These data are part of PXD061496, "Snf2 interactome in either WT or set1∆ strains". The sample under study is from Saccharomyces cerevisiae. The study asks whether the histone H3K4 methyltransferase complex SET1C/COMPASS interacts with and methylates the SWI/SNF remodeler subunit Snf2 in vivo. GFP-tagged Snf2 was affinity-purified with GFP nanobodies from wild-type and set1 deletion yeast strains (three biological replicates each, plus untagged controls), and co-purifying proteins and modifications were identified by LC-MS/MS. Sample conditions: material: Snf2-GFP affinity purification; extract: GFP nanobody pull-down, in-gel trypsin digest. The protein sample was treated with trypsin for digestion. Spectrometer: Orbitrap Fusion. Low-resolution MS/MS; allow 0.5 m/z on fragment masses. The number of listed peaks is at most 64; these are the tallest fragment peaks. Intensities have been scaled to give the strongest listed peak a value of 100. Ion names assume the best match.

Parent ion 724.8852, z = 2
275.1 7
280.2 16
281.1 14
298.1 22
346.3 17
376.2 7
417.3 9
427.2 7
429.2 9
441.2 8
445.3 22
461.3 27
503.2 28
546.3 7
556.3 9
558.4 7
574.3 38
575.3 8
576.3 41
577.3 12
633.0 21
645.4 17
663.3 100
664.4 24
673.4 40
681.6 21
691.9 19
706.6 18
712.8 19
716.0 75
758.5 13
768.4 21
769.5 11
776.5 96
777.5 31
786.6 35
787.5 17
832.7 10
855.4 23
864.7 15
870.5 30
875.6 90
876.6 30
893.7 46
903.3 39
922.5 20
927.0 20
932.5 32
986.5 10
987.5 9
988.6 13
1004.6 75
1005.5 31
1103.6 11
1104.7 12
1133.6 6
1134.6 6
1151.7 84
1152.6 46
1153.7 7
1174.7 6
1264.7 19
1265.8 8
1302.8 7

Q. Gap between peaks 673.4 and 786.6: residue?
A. A gap of 113.2 fits leucine or isoleucine (L/I), residue mass 113.1.

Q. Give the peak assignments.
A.
| m/z | ion |
|---|---|
| 275.1 | y2 |
| 280.2 | b3-H2O |
| 298.1 | b3 |
| 346.3 | y3 |
| 417.3 | a4 |
| 427.2 | b4-H2O |
| 445.3 | b4 |
| 461.3 | y4 |
| 546.3 | a5 |
| 556.3 | b5-H2O |
| 558.4 | y5-H2O |
| 574.3 | b5 |
| 575.3 | b5 iso1 |
| 576.3 | y5 |
| 577.3 | y5 iso1 |
| 633.0 | y11++ |
| 645.4 | a6 or y6-H2O |
| 663.3 | y6 |
| 664.4 | y6 iso1 |
| 673.4 | b6 |
| 681.6 | y12++ |
| 716.0 | precursor-H2O++ |
| 758.5 | y7-H2O or a7 |
| 768.4 | b7-H2O |
| 769.5 | b7-H2O iso1 |
| 776.5 | y7 |
| 777.5 | y7 iso1 |
| 786.6 | b7 |
| 787.5 | b7 iso1 |
| 855.4 | b8-H2O |
| 875.6 | y8 |
| 876.6 | y8 iso1 |
| 986.5 | y9-H2O |
| 988.6 | b9 |
| 1004.6 | y9 |
| 1005.5 | y9 iso1 |
| 1103.6 | b10 |
| 1133.6 | y10-H2O |
| 1151.7 | y10 |
| 1152.6 | y10 iso1 |
| 1174.7 | b11 |
| 1264.7 | y11 |
| 1265.8 | y11 iso1 |
| 1302.8 | b12 |

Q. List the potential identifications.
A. SPIFEVLSDDAKK
Certainty: 99%

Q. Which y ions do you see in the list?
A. y2, y3, y4, y5, y6, y7, y8, y9, y10, y11 and y12.

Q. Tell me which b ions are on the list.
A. b3, b4, b5, b6, b7, b9, b10, b11 and b12.

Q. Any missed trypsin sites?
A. Missed cleavages: 1; C-terminal to K12.

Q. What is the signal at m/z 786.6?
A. The peak at m/z 786.6 is b7: the first 7 residues (SPIFEVL), charge 1+.